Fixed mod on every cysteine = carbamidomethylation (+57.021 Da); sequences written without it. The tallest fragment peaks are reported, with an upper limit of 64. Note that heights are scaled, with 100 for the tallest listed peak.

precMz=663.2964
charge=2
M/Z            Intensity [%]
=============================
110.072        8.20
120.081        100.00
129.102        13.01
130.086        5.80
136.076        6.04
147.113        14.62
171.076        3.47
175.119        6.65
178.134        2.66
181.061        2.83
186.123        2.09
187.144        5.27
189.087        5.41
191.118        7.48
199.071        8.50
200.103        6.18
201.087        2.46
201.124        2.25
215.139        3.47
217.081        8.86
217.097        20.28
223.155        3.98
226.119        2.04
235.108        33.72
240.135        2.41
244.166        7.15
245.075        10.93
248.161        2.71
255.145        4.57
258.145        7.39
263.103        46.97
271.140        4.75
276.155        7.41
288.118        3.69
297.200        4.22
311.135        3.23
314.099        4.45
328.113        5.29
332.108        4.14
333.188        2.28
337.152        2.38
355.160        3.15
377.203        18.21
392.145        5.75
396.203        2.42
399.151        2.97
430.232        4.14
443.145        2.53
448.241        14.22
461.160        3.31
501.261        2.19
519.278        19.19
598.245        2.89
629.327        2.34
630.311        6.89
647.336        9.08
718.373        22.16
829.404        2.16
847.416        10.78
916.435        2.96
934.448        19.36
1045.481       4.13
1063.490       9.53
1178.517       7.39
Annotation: {"y1 +K": 147.11, "y2 +E": 276.16, "y3 +T": 377.20, "y4 +A": 448.24, "y5 +A": 519.28, "y6 +Q": 647.34, "y7 +A": 718.37, "y8 +E": 847.42, "y9 +S": 934.45, "y10 +E": 1063.49, "y11 +D": 1178.52, "b2 +FD": 263.10, "b3 +E": 392.15, "y1-H2O": 129.10, "y1-NH3": 130.09, "y2-H2O": 258.15, "y4-H2O": 430.23, "y6-H2O": 629.33, "y6-NH3": 630.31, "y8-H2O": 829.40, "y9-H2O": 916.44, "y10-H2O": 1045.48, "a2": 235.11, "internal ES-CO": 189.09, "internal ES-H2O": 199.07, "internal AQ": 200.10, "internal EA": 201.09, "internal ES": 217.08, "internal DE": 245.08, "internal AQA": 271.14, "internal SEA": 288.12, "internal DES-H2O": 314.10, "internal DES": 332.11, "Imm-F": 120.08}
Ranking:
* FDESEAQAATEK (confidence 99%)
Mods: none
Error: -0.0 ppm
Share of listed intensity explained: 77%
Bond coverage: 11 of 11
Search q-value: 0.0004
Observed mass: 1324.578 Da
Order not shown by the fragments: none

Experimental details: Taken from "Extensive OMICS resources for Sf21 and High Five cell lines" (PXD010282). Species in the dataset: Spodoptera frugiperda and Trichoplusia ni. The sample: strain: Sf21; material: cells; extract: tryptic peptides, high pH reversed-phase prefractionated; method: MaxQuant Andromeda peak list, HCD FTMS. Proteins were digested with trypsin. Peaks come from MaxQuant's processed lists, in which most multiply charged fragments are given as 1+.